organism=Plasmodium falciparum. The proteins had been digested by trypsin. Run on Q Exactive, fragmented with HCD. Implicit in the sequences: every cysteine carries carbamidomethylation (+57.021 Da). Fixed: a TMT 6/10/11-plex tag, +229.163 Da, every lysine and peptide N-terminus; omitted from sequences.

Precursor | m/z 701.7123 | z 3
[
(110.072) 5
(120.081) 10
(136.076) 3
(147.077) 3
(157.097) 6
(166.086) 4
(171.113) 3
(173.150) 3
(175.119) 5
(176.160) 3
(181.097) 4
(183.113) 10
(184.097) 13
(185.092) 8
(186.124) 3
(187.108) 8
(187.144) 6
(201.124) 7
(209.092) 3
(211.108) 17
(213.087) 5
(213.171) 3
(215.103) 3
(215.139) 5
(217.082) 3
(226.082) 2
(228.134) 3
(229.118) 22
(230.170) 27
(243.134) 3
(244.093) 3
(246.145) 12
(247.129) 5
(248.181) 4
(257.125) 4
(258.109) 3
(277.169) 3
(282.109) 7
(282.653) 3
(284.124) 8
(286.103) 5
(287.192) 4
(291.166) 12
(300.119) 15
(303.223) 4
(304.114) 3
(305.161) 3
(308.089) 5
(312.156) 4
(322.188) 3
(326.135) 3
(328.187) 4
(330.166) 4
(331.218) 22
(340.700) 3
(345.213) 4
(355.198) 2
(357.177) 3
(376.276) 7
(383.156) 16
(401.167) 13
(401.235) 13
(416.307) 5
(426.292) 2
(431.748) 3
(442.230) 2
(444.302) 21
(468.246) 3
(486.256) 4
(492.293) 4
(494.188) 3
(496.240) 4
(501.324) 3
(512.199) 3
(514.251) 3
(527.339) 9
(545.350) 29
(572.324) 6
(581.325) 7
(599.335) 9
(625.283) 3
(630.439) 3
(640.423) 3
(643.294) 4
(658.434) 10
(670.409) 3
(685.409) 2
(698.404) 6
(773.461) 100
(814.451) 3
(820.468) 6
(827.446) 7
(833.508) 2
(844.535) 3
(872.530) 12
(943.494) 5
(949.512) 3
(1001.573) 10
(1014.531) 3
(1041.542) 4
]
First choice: GNPTVEVDLETNLGIFR (prob. 0.90)
Formula: C90[13C]4H152N23[15N]O30 | Calculated monoisotopic mass: 2102.1211 Da | Mass error: -2.9 ppm | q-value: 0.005 | Taxon: Plasmodium falciparum | Observed mass: 2102.115 Da | Residues whose order the peaks leave open: P3-T4, V7-D8, T11-L13, G14-I15
Labelled peaks: {"230.170": "tag ion", "401.235": "b2", "120.081": "immonium F", "599.335": "b4", "581.325": "b4-H2O", "827.446": "b6", "698.404": "b5", "820.468": "y7", "175.119": "y1", "287.192": "b1", "1041.542": "b8", "492.293": "y4", "949.512": "y8", "305.161": "y2-NH3", "670.409": "a5", "322.188": "y2"}